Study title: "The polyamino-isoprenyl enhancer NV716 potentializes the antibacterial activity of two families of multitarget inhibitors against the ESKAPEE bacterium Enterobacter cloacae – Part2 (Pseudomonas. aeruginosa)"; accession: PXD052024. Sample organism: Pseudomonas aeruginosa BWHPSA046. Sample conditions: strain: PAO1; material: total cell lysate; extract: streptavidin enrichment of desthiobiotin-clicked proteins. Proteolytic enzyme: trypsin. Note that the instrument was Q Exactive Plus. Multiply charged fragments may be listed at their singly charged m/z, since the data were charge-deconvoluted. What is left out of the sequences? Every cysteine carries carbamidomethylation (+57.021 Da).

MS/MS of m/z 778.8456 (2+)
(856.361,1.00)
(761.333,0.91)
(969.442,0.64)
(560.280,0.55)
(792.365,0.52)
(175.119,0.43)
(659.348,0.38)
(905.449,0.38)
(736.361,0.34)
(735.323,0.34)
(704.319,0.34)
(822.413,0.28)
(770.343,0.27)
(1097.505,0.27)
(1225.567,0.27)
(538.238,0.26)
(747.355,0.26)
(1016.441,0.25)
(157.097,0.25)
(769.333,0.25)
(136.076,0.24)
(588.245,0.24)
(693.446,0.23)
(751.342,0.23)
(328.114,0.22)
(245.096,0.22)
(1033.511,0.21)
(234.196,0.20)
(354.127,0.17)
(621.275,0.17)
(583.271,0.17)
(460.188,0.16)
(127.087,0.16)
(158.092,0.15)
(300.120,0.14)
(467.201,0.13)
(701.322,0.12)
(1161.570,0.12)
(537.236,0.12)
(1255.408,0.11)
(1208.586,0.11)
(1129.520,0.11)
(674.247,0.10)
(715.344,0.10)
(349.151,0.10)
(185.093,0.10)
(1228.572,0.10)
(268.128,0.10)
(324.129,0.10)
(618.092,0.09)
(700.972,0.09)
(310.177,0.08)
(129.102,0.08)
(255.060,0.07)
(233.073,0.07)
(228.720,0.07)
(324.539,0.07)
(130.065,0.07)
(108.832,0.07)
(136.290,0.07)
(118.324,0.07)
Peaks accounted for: 175.119 [y1 +R]; 583.271 [y4 +NFM[Oxidation]]; 769.333 [y6 +GE]; 856.361 [y7 +S]; 969.442 [y8 +I]; 1097.505 [y9 +Q]; 1225.567 [y10 +Q]; 735.323 [y12^2 +PM[Oxidation]]; 185.093 [b2 +SP]; 460.188 [b4 +M[Oxidation]Q]; 588.245 [b5 +Q]; 701.322 [b6 +I]; 158.092 [y1-17]; 792.365 [y7-64]; 905.449 [y8-64]; 1033.511 [y9-64]; 1161.570 [y10-64]; 268.128 [b3-64]; 157.097 [a2]; 770.343 [prec-17^2]
Proposed sequence: SPM[Oxidation]QQISGENFM[Oxidation]R, very high, 99%
Modifications: oxidation on M3 and oxidation on M12
Molecular formula: C63H101N19O23S2
Precursor error: +0.5 ppm
Explained intensity: 44%
Backbone bonds with an ion: 9 of 12